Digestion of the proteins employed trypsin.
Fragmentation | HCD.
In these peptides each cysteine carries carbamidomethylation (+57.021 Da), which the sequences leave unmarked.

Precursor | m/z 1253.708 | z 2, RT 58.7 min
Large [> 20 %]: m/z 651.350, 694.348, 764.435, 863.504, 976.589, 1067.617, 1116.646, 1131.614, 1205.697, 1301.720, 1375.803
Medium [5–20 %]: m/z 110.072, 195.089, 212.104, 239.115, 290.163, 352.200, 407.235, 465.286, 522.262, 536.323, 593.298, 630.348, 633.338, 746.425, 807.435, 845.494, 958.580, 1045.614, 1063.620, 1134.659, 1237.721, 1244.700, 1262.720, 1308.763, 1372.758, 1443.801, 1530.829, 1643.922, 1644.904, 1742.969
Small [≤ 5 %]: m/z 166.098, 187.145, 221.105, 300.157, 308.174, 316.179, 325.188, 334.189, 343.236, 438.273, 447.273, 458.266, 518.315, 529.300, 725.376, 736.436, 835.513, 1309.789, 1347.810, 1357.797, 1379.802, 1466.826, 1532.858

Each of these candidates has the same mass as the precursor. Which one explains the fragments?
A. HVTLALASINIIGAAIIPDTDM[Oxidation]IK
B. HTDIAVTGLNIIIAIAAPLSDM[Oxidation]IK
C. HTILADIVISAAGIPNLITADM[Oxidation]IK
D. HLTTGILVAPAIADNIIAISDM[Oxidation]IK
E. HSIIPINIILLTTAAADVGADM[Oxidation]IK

Best fit: C
Counting the matched b and y ions gives 2 for A, 4 for B, 26 for C, 5 for D and 3 for E.

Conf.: 0.99
Peak assignments:
| m/z | ion |
|---|---|
| 110.072 | imm H |
| 212.104 | internal PN |
| 221.105 | b2-H2O |
| 239.115 | b2 |
| 300.157 | internal LAD |
| 325.188 | internal IPN |
| 334.189 | b3-H2O |
| 343.236 | y3-CH4SO |
| 352.200 | b3 |
| 407.235 | y3 |
| 438.273 | internal IPNL |
| 447.273 | b4-H2O |
| 458.266 | y4-CH4SO |
| 465.286 | b4 |
| 518.315 | b5-H2O |
| 522.262 | y4 |
| 529.300 | y5-CH4SO |
| 536.323 | b5 |
| 593.298 | y5 |
| 630.348 | y6-CH4SO |
| 633.338 | b6-H2O |
| 651.350 | b6 |
| 694.348 | y6 |
| 736.436 | a7 |
| 746.425 | b7-H2O |
| 764.435 | b7 |
| 807.435 | y7 |
| 835.513 | a8 |
| 845.494 | b8-H2O |
| 863.504 | b8 |
| 958.580 | b9-H2O |
| 976.589 | b9 |
| 1045.614 | b10-H2O |
| 1063.620 | b10 |
| 1067.617 | y10-CH4SO |
| 1116.646 | b11-H2O |
| 1131.614 | y10 |
| 1134.659 | b11 |
| 1205.697 | b12 |
| 1237.721 | y12-CH4SO |
| 1244.700 | y11 |
| 1262.720 | b13 |
| 1301.720 | y12 |
| 1308.763 | y13-CH4SO |
| 1347.810 | a14 |
| 1357.797 | b14-H2O |
| 1372.758 | y13 |
| 1375.803 | b14 |
| 1379.802 | y14-CH4SO |
| 1443.801 | y14 |
| 1466.826 | y15-CH4SO |
| 1530.829 | y15 |
| 1643.922 | y16 |
| 1742.969 | y17 |